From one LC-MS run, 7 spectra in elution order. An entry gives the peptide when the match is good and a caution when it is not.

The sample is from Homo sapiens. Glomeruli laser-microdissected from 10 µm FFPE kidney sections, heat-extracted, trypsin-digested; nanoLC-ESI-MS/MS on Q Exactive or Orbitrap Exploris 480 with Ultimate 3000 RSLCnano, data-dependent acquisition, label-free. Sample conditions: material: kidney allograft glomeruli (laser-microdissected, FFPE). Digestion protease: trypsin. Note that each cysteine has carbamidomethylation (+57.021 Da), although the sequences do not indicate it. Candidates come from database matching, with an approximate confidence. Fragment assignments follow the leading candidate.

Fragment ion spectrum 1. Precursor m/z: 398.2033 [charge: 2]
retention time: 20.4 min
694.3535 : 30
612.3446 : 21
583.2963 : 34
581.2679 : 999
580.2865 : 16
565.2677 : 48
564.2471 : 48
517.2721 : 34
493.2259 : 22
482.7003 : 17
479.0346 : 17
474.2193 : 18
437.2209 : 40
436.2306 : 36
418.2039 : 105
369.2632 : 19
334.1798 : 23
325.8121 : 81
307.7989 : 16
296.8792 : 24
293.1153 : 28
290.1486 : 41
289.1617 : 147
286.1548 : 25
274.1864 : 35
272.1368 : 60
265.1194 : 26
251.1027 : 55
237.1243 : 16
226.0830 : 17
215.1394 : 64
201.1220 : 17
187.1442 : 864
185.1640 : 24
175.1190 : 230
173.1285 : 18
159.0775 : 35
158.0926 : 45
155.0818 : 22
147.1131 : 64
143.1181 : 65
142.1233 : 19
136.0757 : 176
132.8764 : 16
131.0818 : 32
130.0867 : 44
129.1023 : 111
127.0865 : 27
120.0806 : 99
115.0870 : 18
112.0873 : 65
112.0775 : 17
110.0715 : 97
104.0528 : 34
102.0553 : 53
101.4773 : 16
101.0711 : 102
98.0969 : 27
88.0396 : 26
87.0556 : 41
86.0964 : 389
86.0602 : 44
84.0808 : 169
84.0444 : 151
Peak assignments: imm D at 88.0396 | imm R-NH3 at 112.0873 | imm Y at 136.0757 | y1-NH3 at 158.0926 | y1 at 175.1190 | a2 at 237.1243 | b2 at 265.1194 | y2 at 274.1864 | y6 at 694.3535
Peptide: TYAADVR
P(correct): 90%
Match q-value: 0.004 | Organism: Homo sapiens | Neutral mass: 794.392 Da

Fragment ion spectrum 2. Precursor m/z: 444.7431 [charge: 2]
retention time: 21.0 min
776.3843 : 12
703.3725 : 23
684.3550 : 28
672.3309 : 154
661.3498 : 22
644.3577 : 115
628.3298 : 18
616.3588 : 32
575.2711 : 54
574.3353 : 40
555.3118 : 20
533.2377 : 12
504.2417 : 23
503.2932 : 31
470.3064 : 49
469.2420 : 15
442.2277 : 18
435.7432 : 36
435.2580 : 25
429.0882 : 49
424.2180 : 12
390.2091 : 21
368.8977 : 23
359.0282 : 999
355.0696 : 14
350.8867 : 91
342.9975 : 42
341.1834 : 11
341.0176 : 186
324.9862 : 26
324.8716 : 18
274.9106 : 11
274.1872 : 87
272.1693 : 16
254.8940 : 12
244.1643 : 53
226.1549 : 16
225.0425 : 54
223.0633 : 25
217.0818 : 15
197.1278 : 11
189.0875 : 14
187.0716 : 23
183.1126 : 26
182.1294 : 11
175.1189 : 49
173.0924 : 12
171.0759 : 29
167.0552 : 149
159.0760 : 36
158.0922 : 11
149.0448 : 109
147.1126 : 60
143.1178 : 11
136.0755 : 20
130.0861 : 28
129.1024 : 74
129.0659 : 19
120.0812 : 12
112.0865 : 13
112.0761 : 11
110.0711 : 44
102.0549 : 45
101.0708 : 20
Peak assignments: no assignments
Peptide: no reliable match
Neutral mass: 887.472 Da

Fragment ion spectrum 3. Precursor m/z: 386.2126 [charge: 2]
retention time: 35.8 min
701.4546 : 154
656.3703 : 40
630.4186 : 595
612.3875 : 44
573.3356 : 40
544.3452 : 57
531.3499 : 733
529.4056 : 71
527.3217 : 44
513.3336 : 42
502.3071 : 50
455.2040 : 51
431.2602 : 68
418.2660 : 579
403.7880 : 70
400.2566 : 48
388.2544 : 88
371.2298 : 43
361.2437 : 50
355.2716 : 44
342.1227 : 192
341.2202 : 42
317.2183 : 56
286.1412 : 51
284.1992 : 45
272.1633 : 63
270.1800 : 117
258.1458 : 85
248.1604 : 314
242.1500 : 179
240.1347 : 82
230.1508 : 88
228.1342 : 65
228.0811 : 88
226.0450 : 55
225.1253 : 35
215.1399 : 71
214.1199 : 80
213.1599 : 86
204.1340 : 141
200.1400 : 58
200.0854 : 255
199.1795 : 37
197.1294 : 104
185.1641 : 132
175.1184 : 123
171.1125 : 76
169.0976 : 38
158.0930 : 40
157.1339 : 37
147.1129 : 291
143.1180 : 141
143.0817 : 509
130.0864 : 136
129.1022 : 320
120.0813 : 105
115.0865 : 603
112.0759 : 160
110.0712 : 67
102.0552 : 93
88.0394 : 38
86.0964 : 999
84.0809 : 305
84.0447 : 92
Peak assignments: no assignments
Peptide: no confident match
Neutral mass: 770.411 Da
Seems to contain ions of: AAVIGLTK, charge 2, m/z 386.75; its peaks: b2 at 143.0817 | y1 at 147.1129 | b3 at 242.1500 | y2 at 248.1604 | y3 at 361.2437 | y4 at 418.2660 | y5 at 531.3499 | y6 at 630.4186 | y7 at 701.4546

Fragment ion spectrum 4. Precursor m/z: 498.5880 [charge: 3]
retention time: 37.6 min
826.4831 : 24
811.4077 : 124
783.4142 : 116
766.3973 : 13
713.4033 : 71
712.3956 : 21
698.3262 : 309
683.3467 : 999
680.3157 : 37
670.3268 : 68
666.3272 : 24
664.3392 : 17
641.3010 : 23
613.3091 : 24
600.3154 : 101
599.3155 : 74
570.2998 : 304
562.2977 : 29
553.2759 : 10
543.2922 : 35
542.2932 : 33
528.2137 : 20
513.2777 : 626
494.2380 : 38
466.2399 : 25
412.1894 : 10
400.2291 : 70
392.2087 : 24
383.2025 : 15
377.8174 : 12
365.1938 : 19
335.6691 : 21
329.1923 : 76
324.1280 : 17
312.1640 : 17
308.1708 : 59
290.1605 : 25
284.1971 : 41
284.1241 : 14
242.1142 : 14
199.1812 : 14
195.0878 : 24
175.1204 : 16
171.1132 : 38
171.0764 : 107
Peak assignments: no assignments
Peptide: unidentified
Neutral mass: 1492.742 Da

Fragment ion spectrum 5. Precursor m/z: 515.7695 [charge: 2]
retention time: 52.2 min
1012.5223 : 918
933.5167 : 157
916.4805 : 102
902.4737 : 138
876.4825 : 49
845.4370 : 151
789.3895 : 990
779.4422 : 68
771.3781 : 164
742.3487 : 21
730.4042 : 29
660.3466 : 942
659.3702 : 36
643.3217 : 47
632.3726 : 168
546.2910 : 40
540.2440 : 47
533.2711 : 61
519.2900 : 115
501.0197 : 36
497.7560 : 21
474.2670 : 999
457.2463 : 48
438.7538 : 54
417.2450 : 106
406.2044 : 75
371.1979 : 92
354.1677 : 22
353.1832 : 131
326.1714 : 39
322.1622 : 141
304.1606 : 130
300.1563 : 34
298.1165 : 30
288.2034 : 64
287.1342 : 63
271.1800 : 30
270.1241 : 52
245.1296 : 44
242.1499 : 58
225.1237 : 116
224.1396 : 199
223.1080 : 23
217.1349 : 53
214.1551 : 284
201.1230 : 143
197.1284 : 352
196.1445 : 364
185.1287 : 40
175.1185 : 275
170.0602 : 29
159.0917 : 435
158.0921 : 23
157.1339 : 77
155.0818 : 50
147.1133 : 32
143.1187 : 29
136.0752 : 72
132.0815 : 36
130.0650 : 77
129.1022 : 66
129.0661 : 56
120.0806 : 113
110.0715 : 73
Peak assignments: y1-NH3 at 158.0921 | imm W at 159.0917 | y1 at 175.1185 | a2 at 214.1551 | b2-H2O at 224.1396 | b2-NH3 at 225.1237 | b2 at 242.1499 | y2-NH3 at 287.1342 | internal-GLE at 300.1563 | y2 at 304.1606 | y5-NH3++ at 322.1622 | b3-H2O at 353.1832 | b3-NH3 at 354.1677 | y3 at 417.2450 | y4 at 474.2670 | b4-NH3 at 540.2440 | y5-NH3 at 643.3217 | y5 at 660.3466 | y6-H2O at 771.3781 | y6 at 789.3895 | y7 at 902.4737
Peptide: QLEWGLER
P(correct): 99%
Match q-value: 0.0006 | Organism: Homo sapiens | Neutral mass: 1029.524 Da

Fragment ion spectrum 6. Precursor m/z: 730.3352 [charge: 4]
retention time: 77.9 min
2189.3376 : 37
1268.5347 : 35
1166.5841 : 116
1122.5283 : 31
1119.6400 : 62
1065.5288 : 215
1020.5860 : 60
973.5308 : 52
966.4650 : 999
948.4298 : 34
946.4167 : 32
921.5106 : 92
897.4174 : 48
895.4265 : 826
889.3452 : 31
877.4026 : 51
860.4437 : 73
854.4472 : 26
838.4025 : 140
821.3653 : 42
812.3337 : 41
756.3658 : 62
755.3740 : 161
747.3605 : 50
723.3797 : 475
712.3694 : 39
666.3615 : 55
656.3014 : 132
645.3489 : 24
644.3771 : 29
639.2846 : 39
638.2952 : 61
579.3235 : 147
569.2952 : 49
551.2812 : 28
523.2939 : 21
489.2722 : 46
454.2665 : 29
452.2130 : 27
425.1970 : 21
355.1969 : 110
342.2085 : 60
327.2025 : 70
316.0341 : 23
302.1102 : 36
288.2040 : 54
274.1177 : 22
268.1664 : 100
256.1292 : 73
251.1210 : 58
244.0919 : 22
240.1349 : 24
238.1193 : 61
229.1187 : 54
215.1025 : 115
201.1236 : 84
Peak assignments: no assignments
Peptide: none found
Neutral mass: 2917.312 Da

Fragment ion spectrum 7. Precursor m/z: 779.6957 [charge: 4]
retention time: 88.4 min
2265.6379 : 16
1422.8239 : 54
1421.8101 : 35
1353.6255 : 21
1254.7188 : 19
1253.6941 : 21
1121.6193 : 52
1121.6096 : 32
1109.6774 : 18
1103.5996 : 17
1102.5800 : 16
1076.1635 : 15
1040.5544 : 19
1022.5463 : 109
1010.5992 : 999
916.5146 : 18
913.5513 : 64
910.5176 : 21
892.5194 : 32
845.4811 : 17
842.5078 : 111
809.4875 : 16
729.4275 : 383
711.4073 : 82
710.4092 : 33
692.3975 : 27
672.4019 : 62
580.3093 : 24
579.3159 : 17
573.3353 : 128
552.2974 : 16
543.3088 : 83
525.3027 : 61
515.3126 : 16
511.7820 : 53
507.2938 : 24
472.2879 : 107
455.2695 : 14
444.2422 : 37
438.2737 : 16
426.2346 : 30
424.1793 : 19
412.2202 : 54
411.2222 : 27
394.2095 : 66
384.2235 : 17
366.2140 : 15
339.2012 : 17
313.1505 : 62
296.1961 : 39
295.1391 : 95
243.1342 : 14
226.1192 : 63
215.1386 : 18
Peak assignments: internal-TI at 215.1386 | internal-PAG at 226.1192 | internal-LE at 243.1342 | internal-PAGS at 313.1505 | b4-H2O at 339.2012 | internal-PLEA at 411.2222 | internal-PAGSV at 412.2202 | b5-H2O at 426.2346 | internal-PALGV at 438.2737 | b5 at 444.2422 | y4 at 472.2879 | b6-H2O at 525.3027 | b6 at 543.3088 | y5 at 573.3353 | y6 at 672.4019 | y15++ at 711.4073 | y7 at 729.4275 | y8 at 842.5078 | y9 at 913.5513 | y10 at 1010.5992 | b11-H2O at 1022.5463 | b11 at 1040.5544 | y11 at 1109.6774 | b12-H2O at 1121.6193 | y15 at 1421.8101 | y15 13C at 1422.8239
Peptide: VLGSSVPLEASVLVTIEPAGSVPALGVTPTVR
P(correct): 90%
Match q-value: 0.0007 | Organism: Homo sapiens | Neutral mass: 3114.754 Da